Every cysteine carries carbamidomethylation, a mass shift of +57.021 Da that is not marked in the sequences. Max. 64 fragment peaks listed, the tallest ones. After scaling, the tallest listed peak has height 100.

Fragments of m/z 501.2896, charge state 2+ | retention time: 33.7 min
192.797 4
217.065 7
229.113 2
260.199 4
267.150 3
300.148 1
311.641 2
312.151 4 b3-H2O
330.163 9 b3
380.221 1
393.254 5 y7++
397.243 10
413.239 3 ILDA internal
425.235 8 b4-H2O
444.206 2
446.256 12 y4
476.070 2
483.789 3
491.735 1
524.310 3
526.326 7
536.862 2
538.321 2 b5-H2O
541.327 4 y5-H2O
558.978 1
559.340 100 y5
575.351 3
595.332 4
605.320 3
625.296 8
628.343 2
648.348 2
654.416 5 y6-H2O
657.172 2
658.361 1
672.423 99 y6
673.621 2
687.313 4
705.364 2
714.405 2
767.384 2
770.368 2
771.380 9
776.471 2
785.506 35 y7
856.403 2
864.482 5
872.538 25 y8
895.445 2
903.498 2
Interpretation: ESLILDALK
Certainty: 99%
Theoretical neutral mass: 1000.5805 Da; Error: -15.8 ppm; Bond coverage: 5 of 8; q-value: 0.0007; From protein: Glucose-6-phosphate 1-dehydrogenase (PDIGIT_LOCUS6384, A0A9W4UBU6); Protein positions: 427-435; Protein's organism: Periconia digitata; Residues the ladder does not order: D6-K9

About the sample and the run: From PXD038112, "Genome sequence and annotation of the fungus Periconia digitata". The sample is from Periconia digitata. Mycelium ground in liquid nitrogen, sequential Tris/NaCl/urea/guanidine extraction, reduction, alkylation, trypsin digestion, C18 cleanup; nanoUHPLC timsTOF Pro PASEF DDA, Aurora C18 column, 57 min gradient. Conditions of this sample: strain: Y3 (CNCM I-4278); material: mycelium. Protease for the digest: trypsin. Mass spectrometer used: timsTOF Pro.